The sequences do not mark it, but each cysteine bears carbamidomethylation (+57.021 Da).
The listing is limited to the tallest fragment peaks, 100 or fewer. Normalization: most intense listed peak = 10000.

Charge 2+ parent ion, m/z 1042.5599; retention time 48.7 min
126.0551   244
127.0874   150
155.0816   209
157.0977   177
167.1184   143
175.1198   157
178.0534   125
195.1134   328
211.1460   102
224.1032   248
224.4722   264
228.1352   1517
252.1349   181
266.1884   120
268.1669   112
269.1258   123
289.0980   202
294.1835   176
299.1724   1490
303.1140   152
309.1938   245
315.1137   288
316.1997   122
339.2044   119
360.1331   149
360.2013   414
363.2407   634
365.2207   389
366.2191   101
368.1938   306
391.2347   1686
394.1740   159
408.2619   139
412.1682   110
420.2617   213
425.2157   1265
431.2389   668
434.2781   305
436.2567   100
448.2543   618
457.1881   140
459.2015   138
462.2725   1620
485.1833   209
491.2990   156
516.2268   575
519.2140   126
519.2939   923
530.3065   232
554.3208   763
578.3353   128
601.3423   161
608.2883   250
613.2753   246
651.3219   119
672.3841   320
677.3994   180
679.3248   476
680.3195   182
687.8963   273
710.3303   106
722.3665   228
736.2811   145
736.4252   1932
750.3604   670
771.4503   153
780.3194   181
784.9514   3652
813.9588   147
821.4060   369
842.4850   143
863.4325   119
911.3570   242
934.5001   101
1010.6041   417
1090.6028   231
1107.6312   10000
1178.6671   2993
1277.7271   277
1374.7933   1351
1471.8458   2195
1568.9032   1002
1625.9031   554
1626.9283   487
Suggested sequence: (+43.01)-LAACGPPPVAPPAAVAAVAGGAR
Certainty: 85%
Formula: C91H150N28O26S | Theoretical neutral mass: 2083.0997 Da | Precursor error: +2.7 ppm | Bonds covered: 18 of 22 | Organism: Homo sapiens
Fragment annotation:
  175.12 y1
  360.20 y4
  431.24 y5
  530.31 y6
  601.34 y7
  672.38 y8
  771.45 y9
  842.49 y10
  1107.63 y13
  554.32 y13(2+)
  1178.67 y14
  1277.73 y15
  1374.79 y16
  687.90 y16(2+)
  1471.85 y17
  736.43 y17(2+)
  1568.90 y18
  784.95 y18(2+)
  1625.90 y19
  157.10 b1
  228.14 b2
  299.17 b3
  459.20 b4
  516.23 b5
  613.28 b6
  710.33 b7
  1090.60 y13-NH3
  127.09 internal GP-CO
  155.08 internal GP
  167.12 internal PP-CO
  195.11 internal PP
  252.13 internal GPP
  268.17 internal PVA
  289.10 internal ACG
  294.18 internal PPV
  303.11 internal AAC
  315.11 internal CGP
  339.20 internal PAAV
  360.13 internal AACG
  365.22 internal PPVA
  391.23 internal PPPV
  412.17 internal CGPP
  436.26 internal PPAAV
  462.27 internal PPPVA

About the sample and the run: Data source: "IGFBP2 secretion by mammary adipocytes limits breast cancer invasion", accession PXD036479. Material from Homo sapiens was analysed. Experimental condition: material: conditioned medium; extract: GFP-trap immunoprecipitation after DTBP cross-linking. Digestion enzyme: trypsin. MS2 spectra: HCD, acquired on Q Exactive HF.